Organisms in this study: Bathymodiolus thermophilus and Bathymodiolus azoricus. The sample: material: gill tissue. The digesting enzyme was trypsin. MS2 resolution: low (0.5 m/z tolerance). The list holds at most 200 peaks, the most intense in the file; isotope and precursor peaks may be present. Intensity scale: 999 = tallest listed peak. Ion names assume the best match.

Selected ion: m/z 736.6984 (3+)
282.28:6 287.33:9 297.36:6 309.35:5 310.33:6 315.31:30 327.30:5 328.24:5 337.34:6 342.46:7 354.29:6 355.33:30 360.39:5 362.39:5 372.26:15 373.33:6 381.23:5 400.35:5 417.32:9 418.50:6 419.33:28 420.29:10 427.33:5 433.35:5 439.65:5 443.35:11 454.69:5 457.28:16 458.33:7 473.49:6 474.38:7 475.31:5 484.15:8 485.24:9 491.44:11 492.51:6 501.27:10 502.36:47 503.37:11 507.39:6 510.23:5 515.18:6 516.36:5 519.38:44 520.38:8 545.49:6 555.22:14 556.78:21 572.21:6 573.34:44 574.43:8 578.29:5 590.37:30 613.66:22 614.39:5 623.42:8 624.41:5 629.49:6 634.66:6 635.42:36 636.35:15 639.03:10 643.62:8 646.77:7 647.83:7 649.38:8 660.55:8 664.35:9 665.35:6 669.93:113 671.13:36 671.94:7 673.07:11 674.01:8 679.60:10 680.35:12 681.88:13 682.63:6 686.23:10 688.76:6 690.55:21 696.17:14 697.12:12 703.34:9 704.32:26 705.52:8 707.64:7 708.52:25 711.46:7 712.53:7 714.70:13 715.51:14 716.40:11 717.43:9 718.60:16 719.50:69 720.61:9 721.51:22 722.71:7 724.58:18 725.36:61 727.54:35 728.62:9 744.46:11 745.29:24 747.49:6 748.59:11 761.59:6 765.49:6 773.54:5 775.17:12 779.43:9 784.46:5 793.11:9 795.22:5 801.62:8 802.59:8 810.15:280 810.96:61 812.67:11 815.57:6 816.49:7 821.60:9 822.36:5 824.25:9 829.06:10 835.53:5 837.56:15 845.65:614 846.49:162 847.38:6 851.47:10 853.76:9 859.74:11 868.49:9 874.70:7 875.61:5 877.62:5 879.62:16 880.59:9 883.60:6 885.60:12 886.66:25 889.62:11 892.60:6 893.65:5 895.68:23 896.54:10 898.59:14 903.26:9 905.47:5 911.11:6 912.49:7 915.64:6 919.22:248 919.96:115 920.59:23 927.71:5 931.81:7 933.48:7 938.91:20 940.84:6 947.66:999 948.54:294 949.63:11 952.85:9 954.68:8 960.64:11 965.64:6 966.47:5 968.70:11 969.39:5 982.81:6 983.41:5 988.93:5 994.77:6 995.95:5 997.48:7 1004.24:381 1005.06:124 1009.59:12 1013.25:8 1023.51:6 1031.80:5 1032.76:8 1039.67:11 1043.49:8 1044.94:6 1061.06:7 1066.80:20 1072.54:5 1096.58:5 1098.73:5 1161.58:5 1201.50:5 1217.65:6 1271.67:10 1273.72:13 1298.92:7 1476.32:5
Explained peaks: y(4) = 419.33 | y(6) +TD = 635.42 | y(10)^2+ = 556.78 | y(11)^2+ +I = 613.66 | y(14)^2+ +MFD = 810.15 | y(15)^2+ +A = 845.65 | y(16)^2+ +F = 919.22 | y(17)^2+ +G = 947.66 | y(18)^2+ +L = 1004.24 | y(18)^3+ = 669.93 | b(3) +SNL = 315.31 | b(5) +GF = 519.38 | b(6) +A = 590.37 | b(7) +M = 721.51 | b(16)^2+ = 895.68 | b(4)-NH3 = 355.33 | b(5)-NH3 = 502.36 | b(6)-NH3 = 573.34 | b(7)-NH3 = 704.32 | b(16)-H2O^2+ = 886.66 | y(4) isotope = 420.29 | b(5)-NH3 isotope = 503.37 | b(5) isotope = 520.38 | b(6)-NH3 isotope = 574.43 | y(6) isotope = 636.35 | b(7) isotope = 722.71
Suggested sequence: SNLGFAMFDIVQHLTDNASK
Probability: 99%
Chemical formula: C97H150N26O31S
Monoisotopic mass: 2207.0681 Da
Precursor mass error: +2.4 ppm
Matched intensity: 57%
Cleavages seen: 10 of 19
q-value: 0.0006